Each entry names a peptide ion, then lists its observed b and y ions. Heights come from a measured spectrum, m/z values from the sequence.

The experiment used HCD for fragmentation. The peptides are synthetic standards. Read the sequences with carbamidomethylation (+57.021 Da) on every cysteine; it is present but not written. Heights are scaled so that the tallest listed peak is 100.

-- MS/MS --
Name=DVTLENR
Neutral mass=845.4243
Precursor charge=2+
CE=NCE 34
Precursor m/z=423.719
632.34	100.0 y5
418.20	35.4 y3
289.16	31.1 y2
531.29	31.0 y4
215.10	18.2 b2
175.12	15.8 y1
316.15	3.3 b3
266.15	1.3 y4++

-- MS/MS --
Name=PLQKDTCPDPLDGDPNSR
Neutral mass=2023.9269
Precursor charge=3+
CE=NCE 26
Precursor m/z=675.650
485.73	100.0 y9++
528.24	95.2 b9++
760.32	65.1 y7
473.25	62.3 y4
970.46	57.0 y9
645.30	37.5 y6
1055.48	34.4 b9
843.40	23.2 b7
591.77	22.9 y11++
211.14	21.7 b2
690.83	17.0 b12++
576.77	15.1 b10++
873.41	14.8 y8
633.31	14.8 b11++
422.21	10.8 b7++
907.90	10.4 y16++
776.85	10.4 b14++
339.20	9.3 b3
1182.54	5.8 y11
964.44	5.1 y17++
582.32	5.1 b5
588.27	4.7 y5
683.37	4.7 b6
671.79	4.4 y12++
843.87	4.2 y15++
825.38	3.6 b15++
467.30	3.5 b4
1085.49	3.2 y10
470.73	2.8 b8++
719.34	2.3 b13++
175.12	2.1 y1
543.25	2.0 y10++
237.13	1.7 y4++
1152.54	1.0 b10
262.15	0.8 y2
437.21	0.8 y8++

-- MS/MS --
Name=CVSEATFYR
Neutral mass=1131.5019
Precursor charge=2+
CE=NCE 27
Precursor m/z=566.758
873.41	100.0 y7
260.11	26.3 b2
657.34	17.4 y5
786.38	11.1 y6
586.30	10.5 y4
347.14	6.1 b3
485.25	4.2 y3
972.48	3.8 y8
338.18	2.6 y2
175.12	2.4 y1
476.18	1.5 b4
547.22	0.8 b5
437.21	0.4 y7++
648.27	0.3 b6
486.74	0.1 y8++
795.33	0.1 b7

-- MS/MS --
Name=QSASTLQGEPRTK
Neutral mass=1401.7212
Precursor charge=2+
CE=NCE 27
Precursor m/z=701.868
501.31	100.0 y4
687.38	81.8 y6
815.44	74.1 y7
928.52	35.2 y8
1116.60	29.9 y10
287.14	23.5 b3
594.32	23.0 y11++
637.84	19.9 y12++
216.10	19.1 b2
1029.57	19.0 y9
628.82	10.2 b12++
902.42	9.9 b9
1187.64	8.7 y11
374.17	7.2 b4
558.80	7.2 y10++
147.11	6.2 y1
515.29	5.6 y9++

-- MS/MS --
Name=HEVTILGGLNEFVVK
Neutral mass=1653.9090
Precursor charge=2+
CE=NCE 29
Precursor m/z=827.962
267.11	100.0 b2
962.53	63.6 y9
1075.61	55.3 y10
1388.81	49.2 y13
366.18	42.9 b3
1289.75	39.5 y12
582.31	37.2 b11++
693.39	34.6 b6
147.11	30.1 y1
580.31	29.8 b5
246.18	22.3 y2
1188.70	21.1 y11
1517.86	18.3 y14
1163.61	16.0 b11
492.32	15.7 y4
467.22	15.5 b4
1409.74	12.9 b13
1310.67	12.5 b12
905.51	12.3 y8
735.40	11.2 y6
750.41	9.7 b7
807.44	9.2 b8
345.25	8.8 y3
460.76	4.5 b9++
1034.56	3.5 b10

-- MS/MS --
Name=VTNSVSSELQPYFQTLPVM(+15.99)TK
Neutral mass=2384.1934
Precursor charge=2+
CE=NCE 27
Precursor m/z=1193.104
591.32	100.0 y5
1340.69	77.7 y11
1045.52	14.4 b10
1468.75	12.7 y12
917.46	11.2 b9
704.40	11.1 y6
402.20	11.0 b4
1581.83	10.2 y13
395.20	9.3 y3
501.27	9.0 b5
804.37	8.7 b8
805.45	8.1 y7
933.51	7.9 y8
899.46	6.9 y15++
1080.58	6.8 y9
1452.70	6.1 b13
1884.94	5.7 y16
588.30	4.0 b6
1797.91	3.5 y15
248.16	2.9 y2
1243.64	2.5 y10
1710.88	2.4 y14
201.12	2.2 b2
315.17	2.1 b3
494.26	1.7 y4
1794.89	1.5 b16
670.85	1.5 y11++
1305.63	1.4 b12

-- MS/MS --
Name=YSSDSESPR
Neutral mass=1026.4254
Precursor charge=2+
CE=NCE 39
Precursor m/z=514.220
575.28	100.0 y5
777.34	92.7 y7
864.37	80.4 y8
175.12	40.4 y1
359.20	35.4 y3
690.31	32.3 y6
272.17	19.1 y2
488.25	13.2 y4
251.10	12.4 b2

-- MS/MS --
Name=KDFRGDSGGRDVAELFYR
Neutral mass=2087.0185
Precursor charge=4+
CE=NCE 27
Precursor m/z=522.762
653.98	100.0 y17+++
615.64	35.5 y16+++
485.25	16.1 y3
685.35	13.8 y12++
598.33	8.2 y4
360.18	6.8 b6++
497.57	6.6 b14+++
338.18	6.5 y2
175.12	5.6 y1
745.85	5.5 b14++
727.38	3.8 y5
802.39	3.5 b15++
535.27	3.0 b15+++
641.83	3.0 y11++
454.56	2.5 b13+++
243.13	2.3 y3++
299.67	2.3 y4++
397.85	2.1 b11+++
244.13	2.1 b2
681.33	1.9 b13++
604.32	1.8 b5
875.93	1.6 b16++
771.37	1.6 y14++
566.62	1.3 y15+++
645.81	1.2 b12++
613.32	1.1 y10++
897.48	1.1 y7
584.29	1.0 b16+++
430.88	0.9 b12+++

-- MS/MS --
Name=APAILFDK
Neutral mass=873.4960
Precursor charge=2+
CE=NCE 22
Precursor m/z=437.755
402.24	100.0 y7++
706.41	25.5 y6
169.10	13.7 b2
522.29	9.7 y4
635.38	7.2 y5
240.13	6.2 b3
803.47	5.0 y7
409.21	3.9 y3
353.22	3.8 b4
147.11	2.3 y1
466.30	1.6 b5
262.14	1.1 y2
728.40	1.0 b7
353.71	0.9 y6++
318.19	0.1 y5++

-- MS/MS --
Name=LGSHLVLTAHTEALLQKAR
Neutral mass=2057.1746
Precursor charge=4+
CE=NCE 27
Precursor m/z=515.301
515.30	100.0 b10++
515.31	100.0 y9++
665.86	6.9 b13++
722.40	5.2 b14++
502.31	4.3 y4
649.04	3.9 y18+++
389.56	3.6 y10+++
374.25	2.8 y3
583.84	2.7 y10++
669.88	2.4 y12++
601.02	2.1 y16+++
555.33	1.6 y15+++
726.42	1.6 y13++
619.35	1.6 y11++
630.03	1.6 y17+++
517.64	1.4 y14+++
246.16	1.2 y2
508.29	1.1 b5
607.36	1.1 b6
778.94	1.1 b15++
615.39	1.0 y5
484.62	1.0 y13+++
308.20	1.0 y5++
395.20	1.0 b4
892.53	0.9 b9
446.92	0.9 y12+++
171.11	0.8 b2
720.44	0.8 b7
775.95	0.8 y14++
413.24	0.7 y11+++
832.50	0.7 y15++
175.12	0.6 y1
464.78	0.5 y8++
400.26	0.5 y7++
562.32	0.5 b16+++
1029.61	0.5 y9
821.49	0.4 b8
799.51	0.4 y7
565.82	0.4 b11++
628.69	0.3 b18+++
251.66	0.3 y4++
364.74	0.3 y6++

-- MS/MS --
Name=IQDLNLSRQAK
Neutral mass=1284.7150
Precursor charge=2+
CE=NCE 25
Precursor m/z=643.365
1044.58	100.0 y9
586.82	60.9 y10++
242.15	59.3 b2
357.18	46.1 b3
929.55	34.9 y8
589.34	34.0 y5
1139.62	33.0 b10
816.47	32.7 y7
465.28	26.7 y8++
702.43	25.9 y6
522.79	25.9 y9++
147.11	25.6 y1
1068.58	8.3 b9
502.31	7.5 y4
534.79	7.4 b9++
570.31	7.2 b10++
218.15	6.8 y2
697.39	5.0 b6
346.21	4.2 y3

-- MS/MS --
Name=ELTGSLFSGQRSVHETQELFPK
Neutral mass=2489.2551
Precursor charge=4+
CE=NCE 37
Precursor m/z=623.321
244.17	100.0 y2
147.11	21.7 y1
391.23	20.0 y3
945.48	18.8 y16++
871.94	17.1 y15++
243.13	11.4 b2
991.51	8.9 y8
828.43	8.4 y14++
630.65	7.7 y16+++
564.79	7.0 y9++
668.35	6.3 y17+++
862.47	6.1 y7
581.63	5.7 y15+++
504.32	5.7 y4
716.37	5.3 y19+++
929.46	3.5 b17++
633.36	3.0 y5
1128.57	2.9 y9
761.42	2.3 y6

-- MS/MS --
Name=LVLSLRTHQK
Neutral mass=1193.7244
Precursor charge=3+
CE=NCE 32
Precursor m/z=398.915
491.79	100.0 y8++
541.33	37.6 y9++
147.11	18.9 y1
213.16	17.8 b2
435.25	17.6 y7++
869.50	17.4 y7
275.17	9.0 y2
782.46	4.3 y6
669.38	3.5 y5
982.58	2.6 y8
391.74	2.6 y6++